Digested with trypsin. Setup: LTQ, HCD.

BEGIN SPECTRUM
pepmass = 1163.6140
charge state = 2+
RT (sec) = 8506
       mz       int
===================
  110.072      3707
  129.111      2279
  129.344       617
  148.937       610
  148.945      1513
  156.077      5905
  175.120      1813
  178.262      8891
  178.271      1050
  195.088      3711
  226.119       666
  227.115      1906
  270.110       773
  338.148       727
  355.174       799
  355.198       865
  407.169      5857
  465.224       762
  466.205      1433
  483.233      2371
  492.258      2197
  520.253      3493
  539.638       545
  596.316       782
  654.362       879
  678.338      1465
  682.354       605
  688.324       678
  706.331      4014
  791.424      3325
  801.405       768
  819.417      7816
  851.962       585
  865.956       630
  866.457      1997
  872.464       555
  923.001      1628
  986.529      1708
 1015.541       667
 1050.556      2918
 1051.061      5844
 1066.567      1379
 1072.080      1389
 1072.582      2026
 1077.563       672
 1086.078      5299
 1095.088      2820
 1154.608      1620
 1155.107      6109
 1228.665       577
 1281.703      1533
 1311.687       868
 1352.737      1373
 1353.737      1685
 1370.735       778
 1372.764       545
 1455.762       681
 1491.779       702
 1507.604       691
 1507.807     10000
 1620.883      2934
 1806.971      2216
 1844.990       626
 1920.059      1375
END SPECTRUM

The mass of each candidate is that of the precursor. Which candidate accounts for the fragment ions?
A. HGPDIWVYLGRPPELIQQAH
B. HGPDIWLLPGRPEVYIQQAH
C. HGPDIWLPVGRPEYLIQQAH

C (HGPDIWLPVGRPEYLIQQAH).

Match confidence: firm
Marked peaks: 110.07 imm. H | 156.08 y1 | 195.09 b2 | 227.12 y2 | 270.11 internal GPD | 338.15 y3-NH3 | 355.17 y3 | 407.17 b4 | 465.22 y4-H2O | 466.21 y4-NH3 | 483.23 y4 | 492.26 a5 | 520.25 b5 | 596.32 y5 | 654.36 b12-H2O++ | 678.34 a6 | 688.32 b6-H2O | 706.33 b6 | 791.42 a7 | 801.41 b7-H2O | 819.42 b7 | 865.96 b15++ | 872.46 y7 | 986.53 b17++ | 1015.54 b9 | 1050.56 b18++ | 1051.06 b18++ iso1 | 1066.57 y18++ | 1077.56 b19-NH3++ | 1086.08 b19++ | 1095.09 y19++ | 1154.61 precursor-H2O++ | 1155.11 precursor-NH3++ | 1228.67 b11 | 1311.69 y11 | 1507.81 y13 | 1620.88 y14 | 1806.97 y15 | 1920.06 y16